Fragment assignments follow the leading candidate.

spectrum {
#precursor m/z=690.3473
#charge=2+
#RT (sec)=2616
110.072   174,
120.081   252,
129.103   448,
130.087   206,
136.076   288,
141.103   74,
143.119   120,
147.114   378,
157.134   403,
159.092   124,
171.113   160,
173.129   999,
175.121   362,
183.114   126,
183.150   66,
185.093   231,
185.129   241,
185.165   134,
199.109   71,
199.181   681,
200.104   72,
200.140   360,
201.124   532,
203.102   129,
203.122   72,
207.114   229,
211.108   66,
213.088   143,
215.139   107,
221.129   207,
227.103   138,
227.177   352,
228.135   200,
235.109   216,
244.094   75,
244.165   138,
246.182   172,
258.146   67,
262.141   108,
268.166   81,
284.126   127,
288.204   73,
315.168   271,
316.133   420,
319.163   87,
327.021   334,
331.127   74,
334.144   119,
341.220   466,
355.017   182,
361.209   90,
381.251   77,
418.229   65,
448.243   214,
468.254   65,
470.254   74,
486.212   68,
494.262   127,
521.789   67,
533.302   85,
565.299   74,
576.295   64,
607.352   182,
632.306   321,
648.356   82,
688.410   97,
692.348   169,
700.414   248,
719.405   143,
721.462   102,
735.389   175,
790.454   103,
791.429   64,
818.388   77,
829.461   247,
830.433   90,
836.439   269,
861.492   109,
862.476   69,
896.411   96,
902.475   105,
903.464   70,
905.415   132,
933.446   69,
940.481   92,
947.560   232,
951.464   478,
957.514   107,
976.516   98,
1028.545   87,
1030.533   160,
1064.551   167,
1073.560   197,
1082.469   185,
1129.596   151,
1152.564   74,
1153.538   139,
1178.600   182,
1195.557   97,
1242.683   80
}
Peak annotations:
m/z 147.114: y1
m/z 632.306: y5
m/z 818.388: y7
m/z 905.415: y8
m/z 1153.538: y10
m/z 227.177: b2
m/z 129.103: y1-H2O
m/z 130.087: y1-NH3
m/z 258.146: y2-NH3
m/z 199.181: a2
m/z 120.081: imm F
Candidate: LITFSADPEMQK 0.90
Error: -0.1 ppm | Share of listed intensity explained: 17% | Bonds covered: 5 of 11 | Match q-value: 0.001

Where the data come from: Digestion was done with trypsin. Fragmentation was done with HCD.